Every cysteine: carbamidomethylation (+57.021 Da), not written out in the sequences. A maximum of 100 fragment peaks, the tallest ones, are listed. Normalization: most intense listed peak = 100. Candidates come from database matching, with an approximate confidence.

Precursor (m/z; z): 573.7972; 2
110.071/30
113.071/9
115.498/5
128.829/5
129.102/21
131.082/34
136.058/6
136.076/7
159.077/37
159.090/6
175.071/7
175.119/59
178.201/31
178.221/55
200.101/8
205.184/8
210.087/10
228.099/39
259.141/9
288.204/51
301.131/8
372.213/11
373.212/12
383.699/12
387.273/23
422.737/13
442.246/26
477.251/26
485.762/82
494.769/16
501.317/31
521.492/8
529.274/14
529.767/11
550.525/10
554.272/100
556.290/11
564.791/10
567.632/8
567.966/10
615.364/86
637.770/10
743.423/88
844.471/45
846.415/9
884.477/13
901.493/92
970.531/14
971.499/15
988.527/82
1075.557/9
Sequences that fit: {"ASSGTQNNVLR": "firm"}
Theoretical neutral mass: 1145.5789 Da
Precursor error: +0.8 ppm
Bond coverage: 10 of 10
Peak labels: {"175.119": "y1", "288.204": "y2", "387.273": "y3", "501.317": "y4", "615.364": "y5", "743.423": "y6", "372.213": "y6^2", "844.471": "y7", "422.737": "y7^2", "901.493": "y8", "988.527": "y9", "494.769": "y9^2", "1075.557": "y10", "159.077": "b2", "884.477": "y8-17", "442.246": "y8-18^2", "971.499": "y9-17", "485.762": "y9-18^2", "529.274": "y10-18^2", "529.767": "y10-17^2", "228.099": "b3-18", "131.082": "a2", "564.791": "prec-18^2", "175.071": "int(SS)"}

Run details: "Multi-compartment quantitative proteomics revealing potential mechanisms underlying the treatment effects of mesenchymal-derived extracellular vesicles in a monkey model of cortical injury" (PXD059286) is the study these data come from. The material is from Macaca mulatta. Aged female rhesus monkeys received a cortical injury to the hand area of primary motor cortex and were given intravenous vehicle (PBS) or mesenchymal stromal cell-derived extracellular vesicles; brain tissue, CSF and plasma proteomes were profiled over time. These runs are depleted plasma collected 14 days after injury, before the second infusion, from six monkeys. Sample details: material: depleted plasma; health: cortical injury of primary motor cortex; time: 14 days after injury (before second infusion). The proteins underwent trypsin digestion. Note that the data were acquired on Orbitrap Fusion Lumos with HCD fragmentation.